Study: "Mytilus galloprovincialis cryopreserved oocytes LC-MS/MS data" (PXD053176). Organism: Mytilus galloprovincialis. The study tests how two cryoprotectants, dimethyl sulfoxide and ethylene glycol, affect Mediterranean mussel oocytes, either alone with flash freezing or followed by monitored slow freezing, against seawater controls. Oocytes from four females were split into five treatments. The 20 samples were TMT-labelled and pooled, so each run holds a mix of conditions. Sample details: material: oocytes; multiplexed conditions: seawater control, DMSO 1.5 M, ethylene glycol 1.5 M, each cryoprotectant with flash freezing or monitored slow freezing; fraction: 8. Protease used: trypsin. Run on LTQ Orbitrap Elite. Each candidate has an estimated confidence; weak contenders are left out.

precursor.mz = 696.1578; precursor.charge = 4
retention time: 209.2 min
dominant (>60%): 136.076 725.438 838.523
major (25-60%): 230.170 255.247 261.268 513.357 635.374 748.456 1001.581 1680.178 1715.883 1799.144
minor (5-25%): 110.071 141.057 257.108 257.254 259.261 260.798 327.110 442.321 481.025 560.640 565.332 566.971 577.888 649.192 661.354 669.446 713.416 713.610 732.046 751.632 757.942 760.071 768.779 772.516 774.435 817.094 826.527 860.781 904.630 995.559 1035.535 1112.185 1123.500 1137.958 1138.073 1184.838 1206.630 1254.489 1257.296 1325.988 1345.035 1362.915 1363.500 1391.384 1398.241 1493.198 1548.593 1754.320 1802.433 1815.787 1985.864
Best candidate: [+229.1629]-IVAPDLYVAVGISGAIQHLAGMK[+229.1629] - high
Formula: C122[13C]8H215N29[15N]2O33S
Bonds covered: 7 of 22
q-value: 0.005
Source protein: Electron transfer flavoprotein subunit alpha (MGAL_10B018844, A0A8B6GN87)
Neutral mass: 2780.602 Da
Stretches of unproven order: I1-V2, P4-D5, V8-H18, A20-K23
Peak labels: 110.071 [Imm-H], 136.076 [Imm-Y], 230.170 [whole tag], 442.321 [b2], 513.357 [b3], 635.374 [y4], 725.438 [b5], 748.456 [y5], 838.523 [b6], 1001.581 [b7]